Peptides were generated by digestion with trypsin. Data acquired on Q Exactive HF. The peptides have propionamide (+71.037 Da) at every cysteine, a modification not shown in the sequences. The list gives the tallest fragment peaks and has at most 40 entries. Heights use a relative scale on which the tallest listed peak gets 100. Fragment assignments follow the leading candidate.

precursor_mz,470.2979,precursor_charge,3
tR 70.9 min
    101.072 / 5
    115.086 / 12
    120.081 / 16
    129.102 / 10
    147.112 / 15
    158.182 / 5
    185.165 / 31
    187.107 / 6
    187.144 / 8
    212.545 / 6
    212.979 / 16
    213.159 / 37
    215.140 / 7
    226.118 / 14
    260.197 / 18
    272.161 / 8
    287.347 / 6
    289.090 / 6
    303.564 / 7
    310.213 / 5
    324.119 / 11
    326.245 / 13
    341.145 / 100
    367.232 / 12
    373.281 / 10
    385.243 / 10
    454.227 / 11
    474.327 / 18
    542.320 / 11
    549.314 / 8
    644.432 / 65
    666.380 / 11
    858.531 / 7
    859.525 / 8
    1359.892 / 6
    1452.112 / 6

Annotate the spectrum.
341.145 (internal PQD), 644.432 (y6), 213.159 (b2), 185.165 (a2), 260.197 (y2), 474.327 (y4), 147.112 (y1), 226.118 (internal PQ), 326.245 (b3), 542.320 (y10(2+)), 454.227 (internal IPQD), 666.380 (b6), 385.243 (internal GLTI), 129.102 (y1-H2O), 373.281 (y3), 272.161 (internal GLT), 187.144 (y3(2+)), 215.140 (internal LT), 858.531 (y8), 101.072 (imm. Q)

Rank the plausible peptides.
VIIPQDVGLTILK
Match probability: 0.99
Alternative assignments: none close

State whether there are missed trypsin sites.
No missed sites.